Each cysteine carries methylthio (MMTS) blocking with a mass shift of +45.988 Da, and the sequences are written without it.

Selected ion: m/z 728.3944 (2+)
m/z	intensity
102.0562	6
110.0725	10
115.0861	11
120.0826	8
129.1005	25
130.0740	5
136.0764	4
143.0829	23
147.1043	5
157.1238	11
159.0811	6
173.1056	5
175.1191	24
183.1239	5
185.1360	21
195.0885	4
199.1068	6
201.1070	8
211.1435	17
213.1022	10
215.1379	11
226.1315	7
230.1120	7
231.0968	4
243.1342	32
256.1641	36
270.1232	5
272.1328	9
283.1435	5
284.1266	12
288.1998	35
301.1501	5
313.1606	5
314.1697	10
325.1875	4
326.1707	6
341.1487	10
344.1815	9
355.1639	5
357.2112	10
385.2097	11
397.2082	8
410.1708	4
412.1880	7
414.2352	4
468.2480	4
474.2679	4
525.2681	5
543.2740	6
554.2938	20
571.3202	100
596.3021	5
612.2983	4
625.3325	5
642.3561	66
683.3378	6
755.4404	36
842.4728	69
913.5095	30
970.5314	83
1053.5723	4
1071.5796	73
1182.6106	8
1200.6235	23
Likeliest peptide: AALETGASLAPGELR [very high]
Calculated mass: 1454.7729 Da | Precursor mass error: +0.9 ppm | Backbone bonds with an ion: 12 of 14 | Taxon: Solanum tuberosum | Residues the ladder does not order: G12-E13
Fragment ions: 175.1191: y1, 288.1998: y2, 474.2679: y4, 571.3202: y5, 642.3561: y6, 755.4404: y7, 842.4728: y8, 913.5095: y9, 970.5314: y10, 1071.5796: y11, 1200.6235: y12, 143.0829: b2, 256.1641: b3, 385.2097: b4, 543.2740: b6, 554.2938: y5-NH3, 625.3325: y6-NH3, 1053.5723: y11-H2O, 1182.6106: y12-H2O, 468.2480: b5-H2O, 525.2681: b6-H2O, 596.3021: b7-H2O, 683.3378: b8-H2O, 115.0861: a2, 357.2112: a4, 215.1379: internal-LE-CO, 230.1120: internal-TGA, 231.0968: internal-ET, 243.1342: internal-LE, 284.1266: internal-PGE, 314.1697: internal-ALE, 326.1707: internal-LET-H2O, 344.1815: internal-LET, 355.1639: internal-APGE, 397.2082: internal-PGEL, 102.0562: imm(E)

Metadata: Origin (species): Solanum tuberosum. Lyophilized tuber tissue solubilized in ammonium bicarbonate/SDS, acetone precipitated, Lys-C and trypsin digested; nanoACQUITY BEH C18 nano-LC (5-35% acetonitrile, 180 min) coupled to Q Exactive, data-dependent MS/MS. Sample details: material: tuber tissue. Cleaved with trypsin. The mass spectrometer used for acquisition was Q Exactive.